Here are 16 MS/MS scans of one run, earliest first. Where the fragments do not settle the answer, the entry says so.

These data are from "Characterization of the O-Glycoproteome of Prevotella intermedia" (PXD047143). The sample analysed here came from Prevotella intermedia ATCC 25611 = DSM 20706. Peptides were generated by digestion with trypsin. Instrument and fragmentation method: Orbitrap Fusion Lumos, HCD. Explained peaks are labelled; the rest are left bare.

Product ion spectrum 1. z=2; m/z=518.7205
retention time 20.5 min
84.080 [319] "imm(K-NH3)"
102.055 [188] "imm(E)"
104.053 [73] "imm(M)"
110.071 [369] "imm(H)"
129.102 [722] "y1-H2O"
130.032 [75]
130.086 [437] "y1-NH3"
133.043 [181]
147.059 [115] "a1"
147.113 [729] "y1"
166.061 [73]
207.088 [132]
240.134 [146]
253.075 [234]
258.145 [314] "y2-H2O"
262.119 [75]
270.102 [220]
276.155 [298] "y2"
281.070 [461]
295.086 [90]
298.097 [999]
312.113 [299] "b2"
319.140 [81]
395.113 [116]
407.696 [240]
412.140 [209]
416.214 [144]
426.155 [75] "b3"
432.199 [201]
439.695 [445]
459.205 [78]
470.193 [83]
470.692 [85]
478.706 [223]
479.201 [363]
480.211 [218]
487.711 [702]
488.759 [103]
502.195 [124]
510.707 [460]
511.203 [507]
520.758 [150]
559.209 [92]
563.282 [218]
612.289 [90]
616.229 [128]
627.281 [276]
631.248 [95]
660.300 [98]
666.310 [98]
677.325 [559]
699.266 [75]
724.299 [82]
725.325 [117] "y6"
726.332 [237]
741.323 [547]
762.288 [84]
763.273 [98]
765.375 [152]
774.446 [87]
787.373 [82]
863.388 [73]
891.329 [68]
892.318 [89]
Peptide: C[+71.0371]HNFGMEK
Estimated probability: 50%

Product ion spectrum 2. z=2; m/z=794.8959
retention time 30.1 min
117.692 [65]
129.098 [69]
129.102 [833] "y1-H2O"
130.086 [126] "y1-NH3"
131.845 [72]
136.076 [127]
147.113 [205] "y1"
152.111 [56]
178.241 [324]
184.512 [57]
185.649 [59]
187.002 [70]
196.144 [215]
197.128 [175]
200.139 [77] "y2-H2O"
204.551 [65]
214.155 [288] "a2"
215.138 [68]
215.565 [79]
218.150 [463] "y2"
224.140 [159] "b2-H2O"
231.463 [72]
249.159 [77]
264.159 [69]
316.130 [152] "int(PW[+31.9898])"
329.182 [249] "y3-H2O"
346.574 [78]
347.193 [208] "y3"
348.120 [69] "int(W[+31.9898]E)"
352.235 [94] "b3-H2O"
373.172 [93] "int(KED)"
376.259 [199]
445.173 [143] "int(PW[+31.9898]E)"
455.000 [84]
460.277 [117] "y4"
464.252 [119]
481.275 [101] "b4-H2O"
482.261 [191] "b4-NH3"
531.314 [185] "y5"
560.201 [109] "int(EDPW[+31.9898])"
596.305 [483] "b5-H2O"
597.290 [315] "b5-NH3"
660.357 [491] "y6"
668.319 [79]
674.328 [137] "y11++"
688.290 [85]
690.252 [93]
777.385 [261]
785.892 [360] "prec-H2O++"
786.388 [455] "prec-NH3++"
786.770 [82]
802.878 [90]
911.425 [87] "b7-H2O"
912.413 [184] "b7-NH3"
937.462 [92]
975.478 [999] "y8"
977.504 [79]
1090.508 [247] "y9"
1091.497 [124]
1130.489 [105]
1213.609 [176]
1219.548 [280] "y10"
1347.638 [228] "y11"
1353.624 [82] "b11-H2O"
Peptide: QLKEDPW[+31.9898]EAIEAK
Estimated probability: 90%
Mass error: -0.5 ppm
Bonds covered: 10 of 12
Residues whose order the peaks leave open: Q1-L2, P6-W7

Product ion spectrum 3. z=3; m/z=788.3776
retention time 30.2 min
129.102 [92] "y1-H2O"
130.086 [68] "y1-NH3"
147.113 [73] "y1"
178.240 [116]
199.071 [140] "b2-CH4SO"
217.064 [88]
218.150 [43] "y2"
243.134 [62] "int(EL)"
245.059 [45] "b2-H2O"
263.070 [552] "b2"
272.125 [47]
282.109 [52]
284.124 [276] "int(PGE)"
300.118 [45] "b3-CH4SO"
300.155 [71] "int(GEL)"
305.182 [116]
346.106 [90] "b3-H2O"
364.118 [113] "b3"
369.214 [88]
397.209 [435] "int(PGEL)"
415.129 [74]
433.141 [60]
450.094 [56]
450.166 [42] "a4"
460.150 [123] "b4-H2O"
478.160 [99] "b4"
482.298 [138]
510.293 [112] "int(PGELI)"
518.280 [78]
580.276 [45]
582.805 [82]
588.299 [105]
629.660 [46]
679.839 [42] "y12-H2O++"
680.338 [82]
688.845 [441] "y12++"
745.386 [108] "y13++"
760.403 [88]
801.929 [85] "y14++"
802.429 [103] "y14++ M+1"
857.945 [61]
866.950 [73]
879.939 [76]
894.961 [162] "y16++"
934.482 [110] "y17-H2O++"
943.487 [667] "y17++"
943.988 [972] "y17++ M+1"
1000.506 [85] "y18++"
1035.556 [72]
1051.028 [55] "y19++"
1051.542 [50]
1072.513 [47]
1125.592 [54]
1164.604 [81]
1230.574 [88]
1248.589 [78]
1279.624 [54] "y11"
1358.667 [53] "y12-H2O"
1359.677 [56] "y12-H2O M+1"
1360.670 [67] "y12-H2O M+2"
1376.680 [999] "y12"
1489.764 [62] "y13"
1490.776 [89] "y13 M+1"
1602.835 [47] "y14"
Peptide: M[+15.9949]DTNPGELIPEEYRKP[+15.9949]GEGAK
Estimated probability: 65%

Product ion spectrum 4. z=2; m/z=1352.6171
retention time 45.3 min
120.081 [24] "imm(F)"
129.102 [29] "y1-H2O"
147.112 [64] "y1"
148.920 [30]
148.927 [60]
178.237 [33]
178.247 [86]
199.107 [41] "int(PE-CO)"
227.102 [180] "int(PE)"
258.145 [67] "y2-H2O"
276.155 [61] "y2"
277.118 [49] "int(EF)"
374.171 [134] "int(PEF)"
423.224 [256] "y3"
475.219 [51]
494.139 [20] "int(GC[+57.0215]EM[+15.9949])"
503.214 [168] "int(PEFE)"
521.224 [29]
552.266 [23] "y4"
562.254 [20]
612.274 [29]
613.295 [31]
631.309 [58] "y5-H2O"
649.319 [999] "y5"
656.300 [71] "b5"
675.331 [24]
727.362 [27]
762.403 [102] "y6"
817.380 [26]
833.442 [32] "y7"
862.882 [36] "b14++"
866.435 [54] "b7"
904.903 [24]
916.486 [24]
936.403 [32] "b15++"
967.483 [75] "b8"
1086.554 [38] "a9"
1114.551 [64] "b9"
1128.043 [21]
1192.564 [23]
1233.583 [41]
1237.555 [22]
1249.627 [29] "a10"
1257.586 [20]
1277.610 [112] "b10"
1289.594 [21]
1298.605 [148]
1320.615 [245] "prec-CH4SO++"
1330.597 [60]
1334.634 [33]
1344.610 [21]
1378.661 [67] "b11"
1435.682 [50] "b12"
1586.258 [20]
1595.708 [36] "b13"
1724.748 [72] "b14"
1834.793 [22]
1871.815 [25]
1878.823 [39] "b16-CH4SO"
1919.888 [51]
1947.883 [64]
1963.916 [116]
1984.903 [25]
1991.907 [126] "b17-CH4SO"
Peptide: [+26.0157]-TEENRPLTFYTGC[+57.0215]EM[+15.9949]ALPEFEK
Estimated probability: 55%

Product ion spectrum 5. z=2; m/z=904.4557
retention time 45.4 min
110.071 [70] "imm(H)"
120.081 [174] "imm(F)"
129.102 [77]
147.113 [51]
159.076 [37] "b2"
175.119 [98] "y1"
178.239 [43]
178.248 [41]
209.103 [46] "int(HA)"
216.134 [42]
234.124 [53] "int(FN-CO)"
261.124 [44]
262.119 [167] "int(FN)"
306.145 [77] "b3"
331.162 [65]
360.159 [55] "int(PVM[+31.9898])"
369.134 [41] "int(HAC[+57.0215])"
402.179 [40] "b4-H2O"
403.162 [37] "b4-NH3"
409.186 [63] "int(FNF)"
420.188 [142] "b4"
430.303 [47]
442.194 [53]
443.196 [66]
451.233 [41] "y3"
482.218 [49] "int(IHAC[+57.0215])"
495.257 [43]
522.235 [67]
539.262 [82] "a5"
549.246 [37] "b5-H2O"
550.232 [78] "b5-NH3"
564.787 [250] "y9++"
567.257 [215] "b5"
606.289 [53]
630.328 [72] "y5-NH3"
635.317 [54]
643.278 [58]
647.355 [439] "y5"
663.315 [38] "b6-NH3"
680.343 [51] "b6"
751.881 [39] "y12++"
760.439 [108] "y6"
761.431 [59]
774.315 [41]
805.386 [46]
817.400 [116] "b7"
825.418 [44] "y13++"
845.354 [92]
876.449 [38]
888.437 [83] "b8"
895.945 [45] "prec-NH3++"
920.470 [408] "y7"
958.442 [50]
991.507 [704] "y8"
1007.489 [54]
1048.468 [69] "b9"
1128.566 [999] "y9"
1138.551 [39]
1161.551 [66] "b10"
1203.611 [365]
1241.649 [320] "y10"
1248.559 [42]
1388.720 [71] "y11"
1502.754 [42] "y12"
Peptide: SAFNFIHAC[+57.0215]IPVM[+31.9898]LR
Estimated probability: 90%
Mass error: +3.3 ppm
Bonds covered: 11 of 14
Residues whose order the peaks leave open: S1-A2, P11-V12, M13-L14

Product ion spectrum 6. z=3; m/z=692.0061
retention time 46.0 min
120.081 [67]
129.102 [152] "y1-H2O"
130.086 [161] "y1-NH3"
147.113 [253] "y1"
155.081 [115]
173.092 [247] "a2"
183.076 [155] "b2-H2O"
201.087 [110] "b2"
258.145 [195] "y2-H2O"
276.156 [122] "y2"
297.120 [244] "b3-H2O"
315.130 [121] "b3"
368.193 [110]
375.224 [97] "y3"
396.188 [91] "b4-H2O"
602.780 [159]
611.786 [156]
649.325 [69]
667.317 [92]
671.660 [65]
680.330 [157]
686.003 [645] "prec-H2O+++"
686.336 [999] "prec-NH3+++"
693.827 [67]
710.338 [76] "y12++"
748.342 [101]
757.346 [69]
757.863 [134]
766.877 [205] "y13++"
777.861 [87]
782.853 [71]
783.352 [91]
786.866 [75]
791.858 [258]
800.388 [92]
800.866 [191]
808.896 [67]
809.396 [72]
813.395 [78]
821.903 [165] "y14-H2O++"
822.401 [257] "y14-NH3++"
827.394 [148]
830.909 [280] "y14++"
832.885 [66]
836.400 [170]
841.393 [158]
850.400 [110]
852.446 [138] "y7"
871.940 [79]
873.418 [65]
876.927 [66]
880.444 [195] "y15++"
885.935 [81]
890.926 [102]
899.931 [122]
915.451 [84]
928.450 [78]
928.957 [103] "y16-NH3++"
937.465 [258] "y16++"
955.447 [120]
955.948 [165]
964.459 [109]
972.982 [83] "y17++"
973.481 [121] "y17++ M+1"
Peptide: EANVQLVTLTDYQSVVEK and a calcium ion in place of two protons (+37.947 Da), position not fixed by the fragments
Estimated probability: 90%

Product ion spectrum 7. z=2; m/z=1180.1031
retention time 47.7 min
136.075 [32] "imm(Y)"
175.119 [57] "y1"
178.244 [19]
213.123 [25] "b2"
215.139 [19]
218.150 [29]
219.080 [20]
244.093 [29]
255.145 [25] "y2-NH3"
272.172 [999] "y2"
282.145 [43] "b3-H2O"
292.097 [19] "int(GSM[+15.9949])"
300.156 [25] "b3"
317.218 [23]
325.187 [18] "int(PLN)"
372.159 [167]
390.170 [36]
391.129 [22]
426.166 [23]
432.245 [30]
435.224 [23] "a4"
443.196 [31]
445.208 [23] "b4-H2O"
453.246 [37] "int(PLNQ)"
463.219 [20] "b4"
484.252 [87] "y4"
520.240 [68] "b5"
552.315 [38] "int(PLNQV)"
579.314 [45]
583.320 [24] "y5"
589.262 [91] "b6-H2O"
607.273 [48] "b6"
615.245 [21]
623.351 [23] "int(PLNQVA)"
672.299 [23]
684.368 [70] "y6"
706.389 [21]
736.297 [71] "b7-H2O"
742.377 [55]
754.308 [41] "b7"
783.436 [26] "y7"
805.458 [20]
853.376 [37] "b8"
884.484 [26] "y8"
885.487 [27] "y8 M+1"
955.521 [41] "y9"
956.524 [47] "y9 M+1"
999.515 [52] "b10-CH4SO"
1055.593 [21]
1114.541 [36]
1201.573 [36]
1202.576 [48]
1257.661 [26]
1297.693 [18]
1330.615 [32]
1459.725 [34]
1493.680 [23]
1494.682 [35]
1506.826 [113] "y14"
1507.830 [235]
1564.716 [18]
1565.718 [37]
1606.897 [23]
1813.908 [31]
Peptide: [+26.0157]-VSSYGSM[+15.9949]VPLNQVATVTVPDPR
Estimated probability: 90%
Mass error: +1.1 ppm
Bonds covered: 15 of 21
Residues whose order the peaks leave open: V1-S2, P9-V13, P19-D20

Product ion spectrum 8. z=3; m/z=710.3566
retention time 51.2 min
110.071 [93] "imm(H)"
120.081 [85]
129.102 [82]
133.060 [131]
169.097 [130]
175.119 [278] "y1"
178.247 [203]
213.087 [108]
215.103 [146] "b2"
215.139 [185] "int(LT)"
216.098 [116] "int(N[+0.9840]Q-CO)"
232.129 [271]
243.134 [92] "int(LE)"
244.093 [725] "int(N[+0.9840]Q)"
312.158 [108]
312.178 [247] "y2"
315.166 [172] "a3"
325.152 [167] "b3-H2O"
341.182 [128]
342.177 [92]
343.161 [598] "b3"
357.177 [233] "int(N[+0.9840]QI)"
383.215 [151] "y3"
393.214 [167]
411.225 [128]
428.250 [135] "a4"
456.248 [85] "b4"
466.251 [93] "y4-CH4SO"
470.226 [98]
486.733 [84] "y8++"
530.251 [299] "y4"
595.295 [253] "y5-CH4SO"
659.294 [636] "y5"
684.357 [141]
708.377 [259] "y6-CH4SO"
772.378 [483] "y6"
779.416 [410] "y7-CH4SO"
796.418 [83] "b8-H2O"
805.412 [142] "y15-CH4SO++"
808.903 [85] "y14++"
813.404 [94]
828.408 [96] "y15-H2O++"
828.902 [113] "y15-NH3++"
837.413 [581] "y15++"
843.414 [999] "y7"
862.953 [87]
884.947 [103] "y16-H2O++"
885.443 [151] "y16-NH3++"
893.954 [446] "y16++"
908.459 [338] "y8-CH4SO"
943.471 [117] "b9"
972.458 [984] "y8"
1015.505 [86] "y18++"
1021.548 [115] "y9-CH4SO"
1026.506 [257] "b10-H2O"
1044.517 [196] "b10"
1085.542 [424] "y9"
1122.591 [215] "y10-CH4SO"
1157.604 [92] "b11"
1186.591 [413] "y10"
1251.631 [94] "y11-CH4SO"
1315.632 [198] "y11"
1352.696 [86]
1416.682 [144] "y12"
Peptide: VN[+0.9840]QIGSLTETLEAIEM[+15.9949]AHR
Estimated probability: 98%
Mass error: +0.4 ppm
Bonds covered: 17 of 18
Residues whose order the peaks leave open: S6-L7

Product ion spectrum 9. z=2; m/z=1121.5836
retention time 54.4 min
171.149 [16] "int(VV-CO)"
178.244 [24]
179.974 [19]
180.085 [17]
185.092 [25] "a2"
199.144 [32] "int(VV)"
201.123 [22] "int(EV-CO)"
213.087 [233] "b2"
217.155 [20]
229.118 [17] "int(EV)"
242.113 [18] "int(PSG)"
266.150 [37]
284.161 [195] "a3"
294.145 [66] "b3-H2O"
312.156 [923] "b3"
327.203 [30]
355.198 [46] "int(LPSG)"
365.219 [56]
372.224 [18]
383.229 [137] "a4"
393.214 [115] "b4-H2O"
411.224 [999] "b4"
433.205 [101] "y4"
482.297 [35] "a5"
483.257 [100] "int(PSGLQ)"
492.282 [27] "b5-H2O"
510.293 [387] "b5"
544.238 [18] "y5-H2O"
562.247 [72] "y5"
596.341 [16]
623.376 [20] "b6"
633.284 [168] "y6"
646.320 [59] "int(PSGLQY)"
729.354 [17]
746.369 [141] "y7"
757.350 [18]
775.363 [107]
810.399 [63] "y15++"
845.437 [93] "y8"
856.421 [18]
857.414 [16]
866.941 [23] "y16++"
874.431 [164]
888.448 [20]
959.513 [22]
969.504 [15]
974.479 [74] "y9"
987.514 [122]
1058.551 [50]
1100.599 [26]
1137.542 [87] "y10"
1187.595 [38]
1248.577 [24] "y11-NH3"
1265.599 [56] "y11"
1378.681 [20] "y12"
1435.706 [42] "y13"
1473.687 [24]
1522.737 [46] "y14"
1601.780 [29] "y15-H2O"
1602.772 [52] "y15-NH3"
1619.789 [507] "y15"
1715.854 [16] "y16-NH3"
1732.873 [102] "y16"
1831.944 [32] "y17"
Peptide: [+26.0157]-EGVVVLPSGLQYEVIAEGNDK
Estimated probability: 90%
Mass error: -0.1 ppm
Bonds covered: 16 of 20
Residues whose order the peaks leave open: E1-G2, G18-K21

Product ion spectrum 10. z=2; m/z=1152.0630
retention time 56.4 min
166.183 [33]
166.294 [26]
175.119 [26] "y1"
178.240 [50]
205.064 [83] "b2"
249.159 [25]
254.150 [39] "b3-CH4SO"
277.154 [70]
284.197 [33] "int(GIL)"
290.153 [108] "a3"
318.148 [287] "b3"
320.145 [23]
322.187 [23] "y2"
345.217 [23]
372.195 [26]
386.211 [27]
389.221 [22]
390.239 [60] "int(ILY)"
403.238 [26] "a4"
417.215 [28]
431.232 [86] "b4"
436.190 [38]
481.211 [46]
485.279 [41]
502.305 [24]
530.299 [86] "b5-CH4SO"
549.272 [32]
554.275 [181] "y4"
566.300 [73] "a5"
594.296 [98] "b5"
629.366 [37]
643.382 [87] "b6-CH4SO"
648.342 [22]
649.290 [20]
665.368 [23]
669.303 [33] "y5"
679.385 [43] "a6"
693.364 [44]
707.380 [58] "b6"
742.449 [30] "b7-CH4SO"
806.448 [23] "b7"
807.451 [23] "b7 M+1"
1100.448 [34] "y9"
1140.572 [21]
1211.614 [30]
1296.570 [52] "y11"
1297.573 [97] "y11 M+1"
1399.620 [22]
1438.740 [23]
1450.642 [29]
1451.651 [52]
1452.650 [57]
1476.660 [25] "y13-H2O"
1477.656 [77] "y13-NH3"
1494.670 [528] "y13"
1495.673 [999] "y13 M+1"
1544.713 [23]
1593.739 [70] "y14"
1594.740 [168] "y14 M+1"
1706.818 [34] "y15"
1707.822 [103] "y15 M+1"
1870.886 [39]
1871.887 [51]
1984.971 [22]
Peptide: M[+15.9949]GILYLVPTPVGNMEDMTFR selected as M+3
Estimated probability: 99%
Bonds covered: 12 of 19
Residues whose order the peaks leave open: M1-G2, P8-T9, P10-V11, G12-E15, M17-T18

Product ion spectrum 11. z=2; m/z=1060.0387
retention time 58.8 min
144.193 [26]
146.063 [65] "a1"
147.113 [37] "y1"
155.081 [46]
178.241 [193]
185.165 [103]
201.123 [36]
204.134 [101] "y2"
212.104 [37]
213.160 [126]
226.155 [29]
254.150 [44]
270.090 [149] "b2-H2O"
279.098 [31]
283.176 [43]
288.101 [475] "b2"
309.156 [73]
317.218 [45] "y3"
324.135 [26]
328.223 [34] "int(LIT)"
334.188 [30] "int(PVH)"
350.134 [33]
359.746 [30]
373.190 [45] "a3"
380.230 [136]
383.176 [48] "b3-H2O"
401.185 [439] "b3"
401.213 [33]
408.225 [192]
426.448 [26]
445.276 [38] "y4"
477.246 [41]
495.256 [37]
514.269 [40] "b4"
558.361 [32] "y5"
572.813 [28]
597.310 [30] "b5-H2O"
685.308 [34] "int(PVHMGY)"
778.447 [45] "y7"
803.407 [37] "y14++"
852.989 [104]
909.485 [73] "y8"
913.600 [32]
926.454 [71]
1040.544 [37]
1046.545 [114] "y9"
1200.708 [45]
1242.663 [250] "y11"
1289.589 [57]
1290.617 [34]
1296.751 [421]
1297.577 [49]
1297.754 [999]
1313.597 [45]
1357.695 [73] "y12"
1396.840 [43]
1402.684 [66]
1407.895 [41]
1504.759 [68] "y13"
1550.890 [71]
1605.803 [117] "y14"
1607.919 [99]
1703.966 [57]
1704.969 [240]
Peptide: [+42.0106]-MNLITFDPVHMGYIQLGK
Estimated probability: 85%
Mass error: -0.6 ppm
Bonds covered: 14 of 17
Residues whose order the peaks leave open: M1-N2, P8-V9, G12-Y13

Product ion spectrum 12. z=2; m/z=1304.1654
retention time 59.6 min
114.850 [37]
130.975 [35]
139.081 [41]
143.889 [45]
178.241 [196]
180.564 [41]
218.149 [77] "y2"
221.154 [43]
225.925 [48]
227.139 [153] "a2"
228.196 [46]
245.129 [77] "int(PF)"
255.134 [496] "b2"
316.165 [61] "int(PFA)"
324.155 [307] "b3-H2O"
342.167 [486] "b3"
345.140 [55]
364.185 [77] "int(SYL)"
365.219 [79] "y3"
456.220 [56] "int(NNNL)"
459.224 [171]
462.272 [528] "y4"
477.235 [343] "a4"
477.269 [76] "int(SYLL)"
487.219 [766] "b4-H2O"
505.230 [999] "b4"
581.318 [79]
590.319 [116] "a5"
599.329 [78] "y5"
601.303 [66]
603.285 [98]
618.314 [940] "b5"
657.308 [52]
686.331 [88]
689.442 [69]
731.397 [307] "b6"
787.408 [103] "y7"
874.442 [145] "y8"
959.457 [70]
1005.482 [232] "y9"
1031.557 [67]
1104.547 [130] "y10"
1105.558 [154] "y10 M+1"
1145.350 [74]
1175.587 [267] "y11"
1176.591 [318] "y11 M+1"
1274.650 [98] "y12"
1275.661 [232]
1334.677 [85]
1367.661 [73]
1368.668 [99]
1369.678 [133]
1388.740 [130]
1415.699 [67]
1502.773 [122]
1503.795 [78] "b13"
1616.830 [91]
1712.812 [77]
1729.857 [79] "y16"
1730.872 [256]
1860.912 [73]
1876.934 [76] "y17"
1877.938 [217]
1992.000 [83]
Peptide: [+26.0157]-VESYLLFNNNLVAVMSSTHPFAK
Estimated probability: 90%
Mass error: -1.6 ppm
Bonds covered: 16 of 22
Residues whose order the peaks leave open: V1-E2, N8-L11, S17-T18, A22-K23

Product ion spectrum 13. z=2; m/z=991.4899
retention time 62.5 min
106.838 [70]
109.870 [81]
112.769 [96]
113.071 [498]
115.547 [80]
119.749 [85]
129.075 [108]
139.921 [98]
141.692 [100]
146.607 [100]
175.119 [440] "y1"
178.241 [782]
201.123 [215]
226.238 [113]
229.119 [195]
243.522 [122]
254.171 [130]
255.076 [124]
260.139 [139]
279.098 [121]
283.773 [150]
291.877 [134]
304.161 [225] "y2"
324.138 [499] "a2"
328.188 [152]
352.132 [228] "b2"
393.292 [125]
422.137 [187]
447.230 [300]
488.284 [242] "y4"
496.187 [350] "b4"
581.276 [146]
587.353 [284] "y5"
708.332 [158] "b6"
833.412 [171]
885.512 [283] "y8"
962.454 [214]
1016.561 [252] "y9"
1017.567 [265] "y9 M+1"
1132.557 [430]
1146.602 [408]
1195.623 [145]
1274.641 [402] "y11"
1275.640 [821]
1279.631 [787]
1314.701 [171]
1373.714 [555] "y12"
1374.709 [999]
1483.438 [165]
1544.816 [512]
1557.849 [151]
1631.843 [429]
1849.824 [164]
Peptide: [+57.0215]-M[+15.9949]FSGIVEEMAQVVAIER
Estimated probability: 70%

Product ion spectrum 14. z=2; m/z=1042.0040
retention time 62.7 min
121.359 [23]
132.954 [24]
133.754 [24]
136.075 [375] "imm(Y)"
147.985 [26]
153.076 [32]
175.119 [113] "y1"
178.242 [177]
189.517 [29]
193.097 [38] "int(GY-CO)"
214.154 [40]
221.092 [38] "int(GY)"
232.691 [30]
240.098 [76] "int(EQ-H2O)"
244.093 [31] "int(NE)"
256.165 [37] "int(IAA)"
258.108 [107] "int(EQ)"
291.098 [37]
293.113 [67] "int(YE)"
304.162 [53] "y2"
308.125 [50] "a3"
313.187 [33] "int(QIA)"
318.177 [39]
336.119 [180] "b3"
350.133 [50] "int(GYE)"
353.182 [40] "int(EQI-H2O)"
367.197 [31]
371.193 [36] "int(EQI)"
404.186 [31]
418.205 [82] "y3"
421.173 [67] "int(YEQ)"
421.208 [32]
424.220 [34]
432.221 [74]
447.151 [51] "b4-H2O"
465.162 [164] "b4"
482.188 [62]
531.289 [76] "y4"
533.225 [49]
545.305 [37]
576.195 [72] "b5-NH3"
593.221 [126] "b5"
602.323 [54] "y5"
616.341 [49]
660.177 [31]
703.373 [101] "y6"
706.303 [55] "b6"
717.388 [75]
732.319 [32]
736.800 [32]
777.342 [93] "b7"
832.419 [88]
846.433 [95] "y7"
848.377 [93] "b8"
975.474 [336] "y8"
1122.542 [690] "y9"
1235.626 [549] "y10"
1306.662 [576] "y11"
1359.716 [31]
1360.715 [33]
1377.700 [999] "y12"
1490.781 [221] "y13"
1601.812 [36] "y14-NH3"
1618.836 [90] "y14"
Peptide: DGYEQIAALFEE[+14.0157]TAINER
Estimated probability: 40%
Also possible: DGYEQIAALFE[+14.0157]ETAINER (confidence 30%); DGYEQIAALFEETAINE[+14.0157]R (confidence 15%)

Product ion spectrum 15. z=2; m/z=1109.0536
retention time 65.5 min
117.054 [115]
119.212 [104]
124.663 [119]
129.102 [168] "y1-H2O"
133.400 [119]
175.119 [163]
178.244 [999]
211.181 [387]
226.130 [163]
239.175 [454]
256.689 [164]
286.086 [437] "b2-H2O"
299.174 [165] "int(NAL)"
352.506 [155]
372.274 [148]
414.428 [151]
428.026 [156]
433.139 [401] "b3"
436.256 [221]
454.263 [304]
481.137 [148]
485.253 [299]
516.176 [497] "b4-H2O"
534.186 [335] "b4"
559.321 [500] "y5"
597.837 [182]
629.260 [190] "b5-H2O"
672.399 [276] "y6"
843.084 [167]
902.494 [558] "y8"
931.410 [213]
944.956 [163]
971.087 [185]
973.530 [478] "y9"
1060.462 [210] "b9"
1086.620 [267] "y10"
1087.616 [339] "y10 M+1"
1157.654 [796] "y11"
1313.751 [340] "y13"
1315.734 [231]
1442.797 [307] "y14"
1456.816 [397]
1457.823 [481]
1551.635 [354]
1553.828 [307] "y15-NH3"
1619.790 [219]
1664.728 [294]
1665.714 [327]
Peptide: [+42.0106]-M[+15.9949]NETLQEGVALATEINNALK
Estimated probability: 85%
Mass error: -3.1 ppm
Bonds covered: 10 of 19
Residues whose order the peaks leave open: M1-E3, L5-Q6, G8-V9, T13-E14, N16-K20

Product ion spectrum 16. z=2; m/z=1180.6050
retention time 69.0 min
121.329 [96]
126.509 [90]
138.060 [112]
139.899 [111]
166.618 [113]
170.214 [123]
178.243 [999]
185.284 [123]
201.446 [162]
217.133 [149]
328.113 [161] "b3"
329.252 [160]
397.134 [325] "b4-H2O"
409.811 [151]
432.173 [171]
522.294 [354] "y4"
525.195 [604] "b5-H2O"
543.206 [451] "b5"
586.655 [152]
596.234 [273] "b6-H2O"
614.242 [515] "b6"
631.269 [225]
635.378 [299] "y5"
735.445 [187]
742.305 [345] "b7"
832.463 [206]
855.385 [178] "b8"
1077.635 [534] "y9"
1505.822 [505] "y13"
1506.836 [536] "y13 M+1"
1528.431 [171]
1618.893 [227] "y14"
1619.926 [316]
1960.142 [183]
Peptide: [+26.0157]-EDGSQAQLGEELPFVVIEFVK
Estimated probability: 40%